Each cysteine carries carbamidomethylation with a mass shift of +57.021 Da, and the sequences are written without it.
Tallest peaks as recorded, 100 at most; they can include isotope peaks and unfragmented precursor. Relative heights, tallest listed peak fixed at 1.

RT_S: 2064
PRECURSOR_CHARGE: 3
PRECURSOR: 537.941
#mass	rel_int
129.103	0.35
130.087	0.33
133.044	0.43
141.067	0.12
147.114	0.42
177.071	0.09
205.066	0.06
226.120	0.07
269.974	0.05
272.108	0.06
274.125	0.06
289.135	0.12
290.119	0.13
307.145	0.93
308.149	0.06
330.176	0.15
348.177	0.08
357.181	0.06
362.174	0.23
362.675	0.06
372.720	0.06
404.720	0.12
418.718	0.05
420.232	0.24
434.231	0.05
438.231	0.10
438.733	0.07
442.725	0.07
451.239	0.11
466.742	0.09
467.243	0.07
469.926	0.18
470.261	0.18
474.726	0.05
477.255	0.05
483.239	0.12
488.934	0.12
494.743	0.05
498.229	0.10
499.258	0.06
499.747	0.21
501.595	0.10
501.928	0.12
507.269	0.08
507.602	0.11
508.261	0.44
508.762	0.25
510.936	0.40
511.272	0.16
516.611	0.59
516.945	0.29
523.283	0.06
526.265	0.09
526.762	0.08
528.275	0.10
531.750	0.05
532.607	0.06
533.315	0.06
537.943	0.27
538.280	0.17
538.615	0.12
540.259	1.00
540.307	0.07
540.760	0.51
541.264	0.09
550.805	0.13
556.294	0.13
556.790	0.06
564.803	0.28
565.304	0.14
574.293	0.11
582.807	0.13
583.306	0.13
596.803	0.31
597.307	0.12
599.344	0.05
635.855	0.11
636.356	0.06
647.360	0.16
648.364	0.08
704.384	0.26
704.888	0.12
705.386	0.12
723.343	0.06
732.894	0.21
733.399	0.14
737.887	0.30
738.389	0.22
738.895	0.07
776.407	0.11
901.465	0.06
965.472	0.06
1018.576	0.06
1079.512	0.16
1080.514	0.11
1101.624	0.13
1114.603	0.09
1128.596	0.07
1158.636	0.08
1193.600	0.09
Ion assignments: 147.114 is y1 +K; 307.145 is y2 +C; 420.232 is y3 +L; 533.315 is y4 +L; 647.360 is y5 +N; 776.407 is y6 +E; 1114.603 is y9 +PQL; 635.855 is y10^2+ +R; 704.384 is y11^2+ +H; 469.926 is y11^3+; 732.894 is y12^2+ +G; 488.934 is y12^3+; 205.066 is b2 +M[Oxidation]G; 498.229 is b4 +HR; 723.343 is b6 +PQ; 362.174 is b6^2+; 418.718 is b7^2+ +L; 965.472 is b8 +E; 483.239 is b8^2+; 1079.512 is b9 +N; 540.259 is b9^2+; 596.803 is b10^2+ +L; 129.103 is y1-H2O; 130.087 is y1-NH3; 290.119 is y2-NH3; 141.067 is b2-CH4SO; 434.231 is b4-CH4SO; 289.135 is b5-H2O^2+; 474.726 is b8-NH3^2+; 531.750 is b9-NH3^2+; 1128.596 is b10-CH4SO; 177.071 is a2; 516.611 is prec-CH4SO^3+; 537.943 is prec^3+; 226.120 is internal PQ; 274.125 is internal LC; 357.181 is internal LEN; 133.044 is imm C(cam); 308.149 is y2 iso1; 362.675 is b6^2+ iso1; 470.261 is y11^3+ iso1; 516.945 is prec-CH4SO^3+ iso1; 538.280 is prec^3+ iso1; 538.615 is prec^3+ iso2; 540.760 is b9^2+ iso1; 541.264 is b9^2+ iso2; 597.307 is b10^2+ iso1; 636.356 is y10^2+ iso1; 648.364 is y5 iso1; 704.888 is y11^2+ iso1; 705.386 is y11^2+ iso2; 733.399 is y12^2+ iso1; 1080.514 is b9 iso1
Hits:
#1 M[Oxidation]GHRPQLENLLCK (0.99)
Formula: C67H114N22O20S2
Monoisotopic mass: 1610.8021 Da
Explained intensity: 64%
Bond coverage: 11 of 12
Order not fixed by the main ion series: P5-Q6

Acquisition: The protease here was trypsin. Fragmentation: HCD; instrument: Orbitrap Exploris 480.